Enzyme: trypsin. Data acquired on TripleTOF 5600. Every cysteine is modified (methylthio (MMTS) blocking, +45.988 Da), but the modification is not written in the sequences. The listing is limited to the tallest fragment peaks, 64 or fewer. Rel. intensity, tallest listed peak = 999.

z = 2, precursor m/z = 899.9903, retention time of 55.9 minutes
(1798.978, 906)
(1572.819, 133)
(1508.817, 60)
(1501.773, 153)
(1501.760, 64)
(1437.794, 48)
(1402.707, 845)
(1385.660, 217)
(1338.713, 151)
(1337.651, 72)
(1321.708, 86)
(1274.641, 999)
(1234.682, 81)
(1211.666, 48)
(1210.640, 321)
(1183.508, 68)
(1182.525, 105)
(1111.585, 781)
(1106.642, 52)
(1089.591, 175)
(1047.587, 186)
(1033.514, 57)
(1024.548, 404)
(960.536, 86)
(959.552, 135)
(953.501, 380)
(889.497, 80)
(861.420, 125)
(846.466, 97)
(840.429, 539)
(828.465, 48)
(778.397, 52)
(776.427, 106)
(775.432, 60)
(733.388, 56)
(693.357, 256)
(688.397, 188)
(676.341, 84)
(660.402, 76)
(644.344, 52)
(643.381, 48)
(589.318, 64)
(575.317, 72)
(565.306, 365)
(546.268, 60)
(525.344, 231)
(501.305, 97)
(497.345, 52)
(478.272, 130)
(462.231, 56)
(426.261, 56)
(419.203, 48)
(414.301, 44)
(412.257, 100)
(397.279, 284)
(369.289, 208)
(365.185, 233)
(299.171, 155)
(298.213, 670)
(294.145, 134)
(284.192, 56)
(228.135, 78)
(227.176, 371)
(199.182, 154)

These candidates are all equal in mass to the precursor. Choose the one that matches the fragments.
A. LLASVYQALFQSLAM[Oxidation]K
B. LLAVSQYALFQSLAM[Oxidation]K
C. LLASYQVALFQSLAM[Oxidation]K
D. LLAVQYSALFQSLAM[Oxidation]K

D, i.e. LLAVQYSALFQSLAM[Oxidation]K.

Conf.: high, 99%
Matched peaks:
a(2): 199.18
b(2): 227.18
int VQ: 228.14
int LAV: 284.19
y(2): 294.15
b(3): 298.21
int AVQ: 299.17
y(3): 365.19
a(4): 369.29
b(4): 397.28
int LAVQ: 412.26
int AVQY: 462.23
y(4): 478.27
a(5): 497.35
y(5)-CH4SO: 501.31
b(5): 525.34
y(5): 565.31
a(6): 660.40
y(6)-NH3: 676.34
b(6): 688.40
y(6): 693.36
b(7): 775.43
y(7)-CH4SO: 776.43
y(14)-NH3++: 778.40
b(8)-H2O: 828.47
y(7): 840.43
b(8): 846.47
y(8): 953.50
b(9): 959.55
y(9): 1024.55
y(10)-CH4SO: 1047.59
b(10)-NH3: 1089.59
b(10): 1106.64
y(10): 1111.59
y(11)-CH4SO: 1210.64
b(11): 1234.68
y(11): 1274.64
b(12): 1321.71
y(12)-CH4SO: 1338.71
y(12)-NH3: 1385.66
y(12): 1402.71
y(13): 1501.77
y(14)-CH4SO: 1508.82
y(14): 1572.82
parent: 1798.98